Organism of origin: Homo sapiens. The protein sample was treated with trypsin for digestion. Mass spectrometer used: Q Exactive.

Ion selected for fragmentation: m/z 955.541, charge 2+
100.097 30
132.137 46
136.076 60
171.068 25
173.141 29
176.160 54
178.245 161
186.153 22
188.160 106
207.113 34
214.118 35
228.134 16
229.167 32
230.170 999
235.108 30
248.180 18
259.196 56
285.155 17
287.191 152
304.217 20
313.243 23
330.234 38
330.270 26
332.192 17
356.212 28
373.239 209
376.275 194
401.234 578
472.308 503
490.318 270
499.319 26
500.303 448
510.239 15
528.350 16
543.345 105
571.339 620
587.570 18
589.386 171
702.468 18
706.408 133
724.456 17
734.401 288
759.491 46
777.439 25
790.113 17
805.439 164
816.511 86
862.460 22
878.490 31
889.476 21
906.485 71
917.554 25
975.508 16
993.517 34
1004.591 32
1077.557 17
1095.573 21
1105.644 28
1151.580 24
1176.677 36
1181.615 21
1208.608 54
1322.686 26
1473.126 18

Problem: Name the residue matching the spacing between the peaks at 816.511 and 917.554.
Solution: Difference 101.043, in line with threonine (T) (residue mass 101.048).

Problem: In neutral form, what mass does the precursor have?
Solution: 1909.067 Da, found by subtracting 1.00728 from the m/z and multiplying the difference by 2.

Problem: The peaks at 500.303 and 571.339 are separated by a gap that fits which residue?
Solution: The step is 71.036; alanine (A) has residue mass 71.037 and matches it.

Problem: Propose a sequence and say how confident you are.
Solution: (+229.16)-GNVAYATSTGGIVNK(+229.16) (firm, 99%)

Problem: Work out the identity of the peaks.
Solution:
376.28 y1
490.32 y2
589.39 y3
702.47 y4
759.49 y5
816.51 y6
917.55 y7
1004.59 y8
1105.64 y9
1176.68 y10
287.19 b1
401.23 b2
500.30 b3
571.34 b4
734.40 b5
805.44 b6
906.49 b7
993.52 b8
1151.58 b10
1208.61 b11
975.51 b8-H2O
259.20 a1
373.24 a2
472.31 a3
543.35 a4
706.41 a5
777.44 a6
878.49 a7
207.11 int AY-CO
214.12 int NV
228.13 int GGI
235.11 int AY
285.16 int NVA
136.08 imm(Y)
230.17 cleaved tag

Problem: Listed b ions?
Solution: b1, b2, b3, b4, b5, b6, b7, b8, b10 and b11.